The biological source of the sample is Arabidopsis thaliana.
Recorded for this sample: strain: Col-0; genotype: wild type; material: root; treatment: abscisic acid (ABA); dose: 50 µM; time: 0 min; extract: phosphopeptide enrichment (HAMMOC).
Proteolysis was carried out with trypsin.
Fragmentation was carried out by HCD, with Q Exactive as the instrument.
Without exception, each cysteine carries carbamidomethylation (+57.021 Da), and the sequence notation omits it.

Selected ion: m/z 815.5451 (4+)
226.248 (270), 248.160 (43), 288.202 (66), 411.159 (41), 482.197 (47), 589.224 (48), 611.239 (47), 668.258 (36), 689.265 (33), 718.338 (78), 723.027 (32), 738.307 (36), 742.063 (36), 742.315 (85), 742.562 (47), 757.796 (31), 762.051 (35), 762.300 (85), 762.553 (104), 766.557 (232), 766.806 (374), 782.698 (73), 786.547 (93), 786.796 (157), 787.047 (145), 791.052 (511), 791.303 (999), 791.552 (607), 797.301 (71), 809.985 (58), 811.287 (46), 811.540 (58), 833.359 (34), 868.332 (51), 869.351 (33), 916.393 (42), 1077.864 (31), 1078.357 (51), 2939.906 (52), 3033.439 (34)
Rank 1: SGEHAEGEANDS[Phospho]QS[Phospho]GEKKEDT[Phospho]DGEDEIR (moderate, 75%); alternatively another sequence or form (very low, 25%)
Precursor neutral mass: 3258.151 Da
Peaks accounted for:
226.248 270 ?
248.160 43 ?
288.202 66 y2
411.159 41 b4
482.197 47 b5
589.224 48 ?
611.239 47 b6
668.258 36 b7
689.265 33 ?
718.338 78 y6
723.027 32 ?
738.307 36 ?
742.063 36 ?
742.315 85 ?
742.562 47 ?
757.796 31 ?
762.051 35 ?
762.300 85 ?
762.553 104 ?
766.557 232 ?
766.806 374 ?
782.698 73 ?
786.547 93 ?
786.796 157 ?
787.047 145 ?
791.052 511 prec-H3PO4++++
791.303 999 prec-H3PO4++++ isotope
791.552 607 prec-H3PO4++++ 2nd isotope
797.301 71 b8
809.985 58 ?
811.287 46 prec-NH3++++
811.540 58 prec-NH3++++ isotope
833.359 34 y7
868.332 51 b9
869.351 33 ?
916.393 42 y8-H3PO4
1077.864 31 ?
1078.357 51 ?
2939.906 52 ?
3033.439 34 ?